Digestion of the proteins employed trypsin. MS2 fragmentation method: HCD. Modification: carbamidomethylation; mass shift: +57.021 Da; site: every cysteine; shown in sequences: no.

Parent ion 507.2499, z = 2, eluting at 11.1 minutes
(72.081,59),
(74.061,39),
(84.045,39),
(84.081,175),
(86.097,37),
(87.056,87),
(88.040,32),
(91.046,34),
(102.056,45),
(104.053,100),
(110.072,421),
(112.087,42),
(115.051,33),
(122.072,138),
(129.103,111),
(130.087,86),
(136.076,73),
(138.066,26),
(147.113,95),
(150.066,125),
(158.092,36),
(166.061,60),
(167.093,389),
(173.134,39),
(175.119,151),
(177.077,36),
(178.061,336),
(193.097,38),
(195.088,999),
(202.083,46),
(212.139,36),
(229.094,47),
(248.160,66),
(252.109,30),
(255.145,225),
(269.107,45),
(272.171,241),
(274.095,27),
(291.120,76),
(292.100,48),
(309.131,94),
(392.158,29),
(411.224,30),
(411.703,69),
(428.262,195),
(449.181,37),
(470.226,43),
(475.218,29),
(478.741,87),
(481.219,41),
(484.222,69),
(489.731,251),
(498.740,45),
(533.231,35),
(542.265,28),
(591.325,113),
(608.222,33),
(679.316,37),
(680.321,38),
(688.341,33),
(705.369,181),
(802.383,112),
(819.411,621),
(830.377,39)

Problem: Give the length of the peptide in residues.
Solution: It contains 9 residues.

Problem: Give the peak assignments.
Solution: [(175.119, "y1 +R"), (272.171, "y2 +P"), (428.262, "y4 +GV"), (591.325, "y5 +Y"), (705.369, "y6 +N"), (819.411, "y7 +N"), (478.741, "y8^2 +H"), (195.088, "b2 +GH"), (309.131, "b3 +N"), (158.092, "y1-17"), (255.145, "y2-17"), (688.341, "y6-17"), (802.383, "y7-17"), (470.226, "y8-17^2"), (177.077, "b2-18"), (291.120, "b3-18"), (167.093, "a2"), (498.740, "precursor-17^2"), (229.094, "int(NN)"), (252.109, "int(HN)"), (392.158, "int(NNY)"), (449.181, "int(NNYG)"), (72.081, "imm. V"), (87.056, "imm. N"), (110.072, "imm. H"), (112.087, "imm. R-17"), (136.076, "imm. Y")]

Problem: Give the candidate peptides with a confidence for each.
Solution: GHNNYGVPR (confidence 99%)

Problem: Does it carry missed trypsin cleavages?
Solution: None present.

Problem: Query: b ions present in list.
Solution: b2 and b3.